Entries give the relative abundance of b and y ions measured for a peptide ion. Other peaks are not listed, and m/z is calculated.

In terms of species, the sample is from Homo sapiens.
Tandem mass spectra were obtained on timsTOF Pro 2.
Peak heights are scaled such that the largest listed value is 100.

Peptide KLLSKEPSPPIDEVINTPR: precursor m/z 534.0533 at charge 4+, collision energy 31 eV
373.219	100	y3
487.262	52	y4
570.397	19	b5
600.346	63	y5
653.374	63	b12²⁺
828.457	39	y7
1077.630	43	b10

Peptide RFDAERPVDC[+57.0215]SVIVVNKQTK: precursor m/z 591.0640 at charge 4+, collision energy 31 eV
359.216	89	y6²⁺
408.751	100	y7²⁺
419.204	40	b3
436.722	14	b7²⁺
486.257	15	b8²⁺
543.770	90	b9²⁺
558.343	25	y10²⁺
618.357	14	y5
619.283	12	b5
623.785	38	b10²⁺
667.301	72	b11²⁺
716.836	65	b12²⁺
717.425	28	y6
773.378	32	b13²⁺
816.494	77	y7
929.578	12	y8

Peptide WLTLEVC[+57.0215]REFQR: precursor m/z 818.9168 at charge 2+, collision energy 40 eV
401.218	50	b3
450.246	100	y3
514.302	17	b4
735.390	22	y5
902.444	53	b7
1058.545	83	b8
1187.588	68	b9
1337.663	18	y10
1462.715	17	b11

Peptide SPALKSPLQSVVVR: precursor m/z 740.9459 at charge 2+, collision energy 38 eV
256.129	92	b3
369.213	59	b4
373.256	29	y3
497.308	72	b5
559.356	24	y5
584.340	41	b6
687.415	33	y6
897.552	100	y8
922.536	9	b9
984.584	57	y9
1112.679	50	y10
1225.763	31	y11
1296.800	10	y12
1306.773	9	b13

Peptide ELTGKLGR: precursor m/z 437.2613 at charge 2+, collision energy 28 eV
243.134	100	b2
401.203	73	b4
473.319	42	y4
529.298	19	b5
530.341	19	y5
631.389	32	y6
699.404	66	b7

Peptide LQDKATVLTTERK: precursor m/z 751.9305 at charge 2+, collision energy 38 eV
303.214	44	y2
357.177	44	b3
485.272	44	b4
533.304	41	y4
556.309	44	b5
634.352	38	y5
657.357	56	b6
747.436	100	y6
756.425	68	b7
846.504	76	y7
869.509	59	b8
947.552	86	y8
970.557	22	b9
1018.589	68	y9
1146.684	21	y10
1261.711	33	y11

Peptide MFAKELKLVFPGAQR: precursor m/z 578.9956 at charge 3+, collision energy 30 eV
264.648	55	y5²⁺
338.182	82	y6²⁺
431.236	18	y4
444.259	37	y8²⁺
478.248	55	b4
481.281	59	b8²⁺
528.289	58	y5
675.357	32	y6
774.426	100	y7
848.470	14	b7
887.510	79	y8
1128.689	48	y10